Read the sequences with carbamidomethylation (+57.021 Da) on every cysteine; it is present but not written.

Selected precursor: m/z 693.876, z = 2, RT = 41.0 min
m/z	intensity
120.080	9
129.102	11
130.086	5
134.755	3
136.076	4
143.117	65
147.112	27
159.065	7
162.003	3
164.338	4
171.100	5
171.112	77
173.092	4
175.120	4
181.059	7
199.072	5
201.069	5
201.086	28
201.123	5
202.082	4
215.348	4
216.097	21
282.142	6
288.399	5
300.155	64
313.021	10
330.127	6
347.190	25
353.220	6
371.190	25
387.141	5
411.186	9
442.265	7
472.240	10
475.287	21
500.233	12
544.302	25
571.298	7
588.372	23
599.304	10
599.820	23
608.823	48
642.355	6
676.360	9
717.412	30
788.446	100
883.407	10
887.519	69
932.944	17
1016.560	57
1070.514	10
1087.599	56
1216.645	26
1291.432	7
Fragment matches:
| m/z | ion |
|---|---|
| 147.112 | y1 |
| 347.190 | y3 |
| 475.287 | y4 |
| 588.372 | y5 |
| 717.412 | y6 |
| 788.446 | y7 |
| 887.519 | y8 |
| 1016.560 | y9 |
| 1087.599 | y10 |
| 544.302 | y10^2 |
| 1216.645 | y11 |
| 608.823 | y11^2 |
| 171.112 | b2 |
| 300.155 | b3 |
| 371.190 | b4 |
| 500.233 | b5 |
| 599.304 | b6 |
| 129.102 | y1-18 |
| 130.086 | y1-17 |
| 599.820 | y11-18^2 |
| 282.142 | b3-18 |
| 143.117 | a2 |
| 472.240 | a5 |
| 173.092 | internal EA-28 |
| 201.086 | internal EA |
| 330.127 | internal EAE |
| 442.265 | internal AELK |
Best match: GLEAEVAELKAEK
How sure: 0.99
Could also be: n/a
Mods: none
Elemental formula: C60H103N15O22
Bond coverage: 10 of 12

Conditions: The material is from Homo sapiens. The proteins underwent trypsin digestion. Fragmentation = HCD.